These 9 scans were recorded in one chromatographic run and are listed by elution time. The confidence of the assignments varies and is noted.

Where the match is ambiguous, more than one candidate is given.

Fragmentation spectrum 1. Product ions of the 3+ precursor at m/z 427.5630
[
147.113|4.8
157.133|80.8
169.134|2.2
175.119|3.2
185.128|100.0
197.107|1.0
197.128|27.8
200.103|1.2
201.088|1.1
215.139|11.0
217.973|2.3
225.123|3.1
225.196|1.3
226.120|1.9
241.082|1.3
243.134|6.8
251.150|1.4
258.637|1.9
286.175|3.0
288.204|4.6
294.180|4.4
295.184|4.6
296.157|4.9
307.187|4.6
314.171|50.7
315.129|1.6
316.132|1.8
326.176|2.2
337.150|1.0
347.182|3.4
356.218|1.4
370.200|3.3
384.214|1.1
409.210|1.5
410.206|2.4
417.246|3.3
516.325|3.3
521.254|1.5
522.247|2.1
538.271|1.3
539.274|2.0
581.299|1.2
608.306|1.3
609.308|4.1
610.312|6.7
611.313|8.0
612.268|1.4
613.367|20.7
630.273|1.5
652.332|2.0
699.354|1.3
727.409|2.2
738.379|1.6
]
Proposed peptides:
- HLHQLAADTFK [80%]
What each peak is: 147.11 y1; 251.15 b2; 258.64 b4++; 294.18 y2; 370.20 b3-H2O; 652.33 y6

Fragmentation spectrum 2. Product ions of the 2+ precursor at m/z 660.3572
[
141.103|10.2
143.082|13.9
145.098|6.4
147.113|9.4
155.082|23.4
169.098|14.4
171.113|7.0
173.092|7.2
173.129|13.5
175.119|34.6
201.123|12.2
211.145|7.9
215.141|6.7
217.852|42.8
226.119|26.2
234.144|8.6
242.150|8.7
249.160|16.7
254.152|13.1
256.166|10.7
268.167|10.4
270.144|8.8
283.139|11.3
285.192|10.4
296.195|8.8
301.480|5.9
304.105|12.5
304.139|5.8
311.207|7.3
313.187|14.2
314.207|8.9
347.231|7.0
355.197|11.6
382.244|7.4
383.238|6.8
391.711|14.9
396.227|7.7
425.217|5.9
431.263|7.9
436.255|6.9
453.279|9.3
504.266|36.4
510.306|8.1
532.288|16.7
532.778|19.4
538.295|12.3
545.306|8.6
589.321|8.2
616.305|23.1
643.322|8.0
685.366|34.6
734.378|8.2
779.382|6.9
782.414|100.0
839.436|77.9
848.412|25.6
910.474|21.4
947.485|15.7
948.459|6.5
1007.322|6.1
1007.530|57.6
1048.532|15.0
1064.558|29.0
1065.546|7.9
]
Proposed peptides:
- AALGPAGPP(ox)GGP(ox)GLR [70%]
What each peak is: 141.10 int. PA-CO; 143.08 b2; 155.08 int. GP; 169.10 int. PA; 171.11 int. LG; 175.12 y1; 226.12 int. GPA; 242.15 int. ALG; 256.17 b3; 268.17 int. LGP; 283.14 int. GPAG; 285.19 a4; 313.19 b4; 391.71 y8++; 504.27 y11++; 510.31 a7; 532.78 y12++; 538.30 b7; 589.32 y13++; 685.37 y7; 782.41 y8; 839.44 y9; 910.47 y10; 1007.53 y11; 1064.56 y12

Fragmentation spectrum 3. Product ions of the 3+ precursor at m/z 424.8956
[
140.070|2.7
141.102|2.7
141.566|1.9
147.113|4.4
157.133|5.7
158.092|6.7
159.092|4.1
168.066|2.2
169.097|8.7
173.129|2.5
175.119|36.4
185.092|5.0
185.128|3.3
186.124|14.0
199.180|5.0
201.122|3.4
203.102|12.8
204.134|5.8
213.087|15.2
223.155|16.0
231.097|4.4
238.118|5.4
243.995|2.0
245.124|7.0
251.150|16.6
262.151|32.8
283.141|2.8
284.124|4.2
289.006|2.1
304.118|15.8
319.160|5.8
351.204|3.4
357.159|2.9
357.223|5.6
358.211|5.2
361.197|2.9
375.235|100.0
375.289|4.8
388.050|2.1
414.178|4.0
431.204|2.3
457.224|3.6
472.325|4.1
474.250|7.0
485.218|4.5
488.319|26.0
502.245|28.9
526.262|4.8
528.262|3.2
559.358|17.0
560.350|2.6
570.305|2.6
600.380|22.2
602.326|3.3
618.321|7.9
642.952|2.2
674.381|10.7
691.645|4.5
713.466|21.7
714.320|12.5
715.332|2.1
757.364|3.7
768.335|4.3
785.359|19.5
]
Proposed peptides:
- (cam)-GMKGAPDAILSR [70%]
What each peak is: 141.10 int. AP-CO; 157.13 int. AI-CO; 158.09 y1-NH3; 169.10 int. AP; 173.13 int. LS-CO; 175.12 y1; 185.09 int. PD-CO; 185.13 int. AI; 186.12 int. KG; 201.12 int. LS; 213.09 int. PD; 245.12 y2-NH3; 262.15 y2; 284.12 int. APD; 357.16 b3-NH3; 357.22 y3-H2O; 358.21 y3-NH3; 375.24 y3; 414.18 b4-NH3; 431.20 b4; 474.25 a5; 485.22 b5-NH3; 488.32 y4; 502.25 b5; 559.36 y5; 674.38 y6; 714.32 b7; 757.36 a8; 768.34 b8-NH3; 785.36 b8

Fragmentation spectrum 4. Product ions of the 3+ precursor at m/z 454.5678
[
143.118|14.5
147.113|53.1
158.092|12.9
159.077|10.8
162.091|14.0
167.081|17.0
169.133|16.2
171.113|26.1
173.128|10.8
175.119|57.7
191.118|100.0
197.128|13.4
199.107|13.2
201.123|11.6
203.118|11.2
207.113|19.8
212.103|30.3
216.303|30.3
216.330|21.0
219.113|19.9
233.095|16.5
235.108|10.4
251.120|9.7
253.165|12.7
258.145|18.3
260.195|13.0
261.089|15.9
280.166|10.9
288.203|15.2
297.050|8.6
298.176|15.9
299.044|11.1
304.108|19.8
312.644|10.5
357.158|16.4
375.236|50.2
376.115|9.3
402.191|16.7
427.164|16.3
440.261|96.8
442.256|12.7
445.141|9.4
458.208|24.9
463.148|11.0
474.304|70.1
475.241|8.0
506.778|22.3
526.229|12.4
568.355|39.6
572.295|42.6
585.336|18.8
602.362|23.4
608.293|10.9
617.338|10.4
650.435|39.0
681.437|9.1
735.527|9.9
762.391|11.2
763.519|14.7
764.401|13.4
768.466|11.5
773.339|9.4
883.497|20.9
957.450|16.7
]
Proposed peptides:
- AFMEDSLKPAPR [75%]
What each peak is: 158.09 y1-NH3; 175.12 y1; 191.12 a2; 219.11 b2; 376.12 int. MED; 440.26 y4; 442.26 y8++; 463.15 int. MEDS; 506.78 y9++; 568.36 y5; 572.30 y10++; 681.44 y6; 768.47 y7; 883.50 y8

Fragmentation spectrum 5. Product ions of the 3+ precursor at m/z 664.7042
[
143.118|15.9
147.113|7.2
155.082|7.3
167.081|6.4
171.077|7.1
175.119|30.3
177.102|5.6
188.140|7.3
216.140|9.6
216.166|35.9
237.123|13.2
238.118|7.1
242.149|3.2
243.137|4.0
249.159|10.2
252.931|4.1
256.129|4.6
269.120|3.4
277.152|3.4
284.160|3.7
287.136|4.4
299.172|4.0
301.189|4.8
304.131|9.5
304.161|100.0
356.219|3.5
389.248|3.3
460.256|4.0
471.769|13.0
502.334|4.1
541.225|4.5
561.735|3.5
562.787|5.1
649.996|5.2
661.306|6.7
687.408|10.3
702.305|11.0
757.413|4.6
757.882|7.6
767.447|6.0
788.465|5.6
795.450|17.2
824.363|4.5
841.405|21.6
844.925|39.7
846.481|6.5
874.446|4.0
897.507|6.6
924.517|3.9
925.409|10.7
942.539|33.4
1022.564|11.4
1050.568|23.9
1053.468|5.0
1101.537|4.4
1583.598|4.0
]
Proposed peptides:
- (cam)-LQTRPAAPSAPGTGQLTLR [30%]
What each peak is: 143.12 a1; 175.12 y1; 238.12 int. APS-H2O; 256.13 int. APS; 287.14 int. TGQ; 299.17 b2; 389.25 y3; 471.77 y9++; 502.33 y4; 687.41 y6; 767.45 a7; 788.47 y7; 795.45 b7; 924.52 y9-H2O; 942.54 y9; 1050.57 b10

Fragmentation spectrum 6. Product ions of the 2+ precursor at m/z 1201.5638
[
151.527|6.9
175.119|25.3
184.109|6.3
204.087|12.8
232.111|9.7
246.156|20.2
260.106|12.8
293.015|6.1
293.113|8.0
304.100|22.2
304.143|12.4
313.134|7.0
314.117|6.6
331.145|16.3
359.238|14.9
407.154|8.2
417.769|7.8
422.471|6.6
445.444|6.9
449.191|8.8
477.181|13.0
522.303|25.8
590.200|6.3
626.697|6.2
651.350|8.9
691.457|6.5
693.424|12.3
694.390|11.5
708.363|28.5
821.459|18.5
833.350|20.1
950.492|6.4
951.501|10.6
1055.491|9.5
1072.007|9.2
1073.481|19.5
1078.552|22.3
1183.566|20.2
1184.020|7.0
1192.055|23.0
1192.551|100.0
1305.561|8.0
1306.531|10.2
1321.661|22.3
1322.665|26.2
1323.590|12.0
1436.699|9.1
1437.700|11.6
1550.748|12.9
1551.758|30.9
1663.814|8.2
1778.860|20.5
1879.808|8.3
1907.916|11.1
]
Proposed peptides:
- QMAYENLNDKDQELGEYLAR as its M+2 isotope [95%]
Modified residues: none
Elemental formula: C102H158N28O37S
Source protein: Secretogranin-2 (SCG2, P20616)
What each peak is: 175.12 y1; 232.11 a2; 246.16 y2; 260.11 b2; 293.11 int. YE; 313.13 b3-H2O; 314.12 b3-NH3; 331.15 b3; 359.24 y3; 407.15 int. YEN; 477.18 b4-NH3; 522.30 y4; 651.35 y5; 708.36 y6; 821.46 y7; 833.35 b7-NH3; 950.49 y8; 951.50 y8 13C; 1078.55 y9; 1192.06 prec-NH3++; 1192.55 prec-NH3++ 13C; 1305.56 b11-NH3; 1321.66 y11; 1322.67 y11 13C; 1436.70 y12; 1437.70 y12 13C; 1550.75 y13; 1551.76 y13 13C; 1663.81 y14

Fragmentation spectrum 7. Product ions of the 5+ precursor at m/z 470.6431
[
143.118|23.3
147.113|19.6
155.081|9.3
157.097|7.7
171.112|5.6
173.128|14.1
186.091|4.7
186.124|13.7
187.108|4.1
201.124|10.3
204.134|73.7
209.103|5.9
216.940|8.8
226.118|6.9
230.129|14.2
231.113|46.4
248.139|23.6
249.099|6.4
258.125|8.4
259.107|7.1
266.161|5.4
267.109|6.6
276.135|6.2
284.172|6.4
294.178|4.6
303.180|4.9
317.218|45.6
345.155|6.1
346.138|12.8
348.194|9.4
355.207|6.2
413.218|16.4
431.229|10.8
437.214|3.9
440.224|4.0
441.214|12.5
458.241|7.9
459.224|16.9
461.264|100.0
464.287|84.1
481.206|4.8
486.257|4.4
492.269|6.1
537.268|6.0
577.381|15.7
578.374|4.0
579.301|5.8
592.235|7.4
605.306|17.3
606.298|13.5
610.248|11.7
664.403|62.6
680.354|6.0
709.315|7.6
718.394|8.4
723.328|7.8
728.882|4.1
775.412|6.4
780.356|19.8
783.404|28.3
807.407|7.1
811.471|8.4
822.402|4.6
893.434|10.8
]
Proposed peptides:
- AVEHLDDLPGALS(-h2o)ELSDLHAHK [20%]
- AVEHLDDLPGALSE(-h2o)LSDLHAHK [15%]
Same sequence; the site is what is uncertain.
What each peak is for the first candidate: 143.12 a2; 147.11 y1; 171.11 b2; 266.16 y2-H2O; 284.17 y2; 303.18 y5++; 355.21 y3; 437.21 b4; 486.26 y14+++; 492.27 y4; 680.35 y13++; 728.88 y14++; 780.36 b7; 807.41 y7; 893.43 b8

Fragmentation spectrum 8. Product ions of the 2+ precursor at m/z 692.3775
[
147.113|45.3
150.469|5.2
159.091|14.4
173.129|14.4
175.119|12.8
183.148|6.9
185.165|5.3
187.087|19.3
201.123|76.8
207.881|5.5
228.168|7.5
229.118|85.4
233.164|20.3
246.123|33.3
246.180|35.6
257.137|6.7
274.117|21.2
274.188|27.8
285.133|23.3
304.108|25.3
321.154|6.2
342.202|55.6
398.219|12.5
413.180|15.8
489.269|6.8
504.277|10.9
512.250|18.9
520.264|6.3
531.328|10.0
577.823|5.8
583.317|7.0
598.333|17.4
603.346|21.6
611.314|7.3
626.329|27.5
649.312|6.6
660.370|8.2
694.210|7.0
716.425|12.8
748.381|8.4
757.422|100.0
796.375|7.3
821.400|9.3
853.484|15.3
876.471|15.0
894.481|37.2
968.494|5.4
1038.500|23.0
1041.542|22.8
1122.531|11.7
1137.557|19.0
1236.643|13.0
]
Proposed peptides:
- DLLFHPEWVVK as its M+1 isotope [99%]
Modified residues: none
Elemental formula: C68H99N15O16
Source protein: Transportin 2 (TNPO2, A0A3Q1MEC9)
What each peak is: 147.11 y1; 159.09 immonium W; 201.12 a2; 228.17 y2-H2O; 229.12 b2; 246.18 y2; 257.14 int. FH-CO; 285.13 int. FH; 342.20 b3; 398.22 int. LFH; 413.18 int. PEW; 489.27 b4; 512.25 int. PEWV; 531.33 y4; 577.82 y9++; 598.33 a5; 611.31 int. PEWVV; 626.33 b5; 660.37 y5; 757.42 y6; 876.47 y7-H2O; 894.48 y7; 1038.50 b8; 1041.54 y8; 1236.64 b10

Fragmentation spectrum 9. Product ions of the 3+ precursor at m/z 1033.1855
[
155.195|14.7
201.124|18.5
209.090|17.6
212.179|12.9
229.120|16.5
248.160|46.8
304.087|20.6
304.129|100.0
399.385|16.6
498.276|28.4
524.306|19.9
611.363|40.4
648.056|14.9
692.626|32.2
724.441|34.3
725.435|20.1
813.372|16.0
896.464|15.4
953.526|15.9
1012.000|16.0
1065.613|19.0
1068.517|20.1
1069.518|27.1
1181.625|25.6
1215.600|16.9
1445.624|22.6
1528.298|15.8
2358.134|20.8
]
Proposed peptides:
- RNNIILNNLDLEDINDFGDDGSLYITK as its M+3 isotope [80%]
- RNNIILNN(deam)LDLEDINDFGDDGSLYITK as its M+2 isotope [5%]
The 1 Da shift has two readings: isotope or deamidation.
Source protein: Follistatin-related protein 5 (FSTL5, G3N1L7)
What each peak is for the first candidate: 248.16 y2; 498.28 b4; 524.31 y4; 611.36 b5; 724.44 b6; 896.46 y8; 1065.61 b9; 1068.52 y10; 1069.52 y10 13C; 1215.60 y11

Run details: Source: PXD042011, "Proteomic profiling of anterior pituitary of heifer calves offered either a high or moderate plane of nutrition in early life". Sampled organism(s): Bos taurus. Recorded for this sample: material: anterior pituitary; treatment: high plane of nutrition; time: 21 weeks of age. Protease used: trypsin. MS instrument: Q Exactive HF | fragmentation: HCD.